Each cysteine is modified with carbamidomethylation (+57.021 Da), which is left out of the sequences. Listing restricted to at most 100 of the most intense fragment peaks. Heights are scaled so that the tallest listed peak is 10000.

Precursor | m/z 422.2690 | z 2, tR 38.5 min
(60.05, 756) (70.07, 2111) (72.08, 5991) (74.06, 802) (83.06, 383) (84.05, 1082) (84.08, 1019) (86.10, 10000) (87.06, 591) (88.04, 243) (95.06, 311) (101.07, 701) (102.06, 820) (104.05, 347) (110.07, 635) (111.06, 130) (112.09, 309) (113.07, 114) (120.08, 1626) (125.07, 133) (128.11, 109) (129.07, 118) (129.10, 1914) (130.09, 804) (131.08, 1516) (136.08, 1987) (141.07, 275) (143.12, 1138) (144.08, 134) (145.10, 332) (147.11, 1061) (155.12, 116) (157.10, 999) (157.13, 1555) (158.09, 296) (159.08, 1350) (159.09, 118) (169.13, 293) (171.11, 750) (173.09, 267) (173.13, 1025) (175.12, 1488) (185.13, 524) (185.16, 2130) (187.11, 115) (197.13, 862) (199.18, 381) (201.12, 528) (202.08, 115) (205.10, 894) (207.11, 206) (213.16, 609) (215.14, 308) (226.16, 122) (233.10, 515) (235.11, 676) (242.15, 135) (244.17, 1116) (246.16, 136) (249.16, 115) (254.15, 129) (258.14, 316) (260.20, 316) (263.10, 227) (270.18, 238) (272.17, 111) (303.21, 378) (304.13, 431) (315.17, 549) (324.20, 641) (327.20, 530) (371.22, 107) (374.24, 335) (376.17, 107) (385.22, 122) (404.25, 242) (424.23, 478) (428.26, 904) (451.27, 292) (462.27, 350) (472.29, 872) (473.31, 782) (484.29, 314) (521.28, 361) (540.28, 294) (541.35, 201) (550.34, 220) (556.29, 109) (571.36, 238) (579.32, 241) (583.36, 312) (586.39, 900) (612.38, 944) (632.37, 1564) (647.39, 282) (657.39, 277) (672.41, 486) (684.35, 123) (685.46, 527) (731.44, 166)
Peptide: SAVLVNLK [very high, 99%]
PTMs: none
Formula: C38H70N10O11
Intensity explained: 41%
Measured neutral mass: 842.523 Da
Order not fixed by the main ion series: S1-A2
Assigned peaks: 60.05 [a1]; 72.08 [imm V]; 84.08 [imm K-NH3]; 86.10 [imm L/I]; 87.06 [imm N]; 129.10 [y1-H2O]; 130.09 [y1-NH3]; 131.08 [a2]; 141.07 [b2-H2O]; 147.11 [y1]; 159.08 [b2]; 258.14 [b3]; 260.20 [y2]; 327.20 [LVN internal]; 374.24 [y3]; 473.31 [y4]; 586.39 [y5]; 685.46 [y6]

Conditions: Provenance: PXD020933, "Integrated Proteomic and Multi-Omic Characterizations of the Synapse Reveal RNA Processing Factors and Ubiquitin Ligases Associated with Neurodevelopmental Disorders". Species listed for the study: Homo sapiens and Mus musculus. Proteolysis: trypsin. Acquired on Q Exactive with HCD.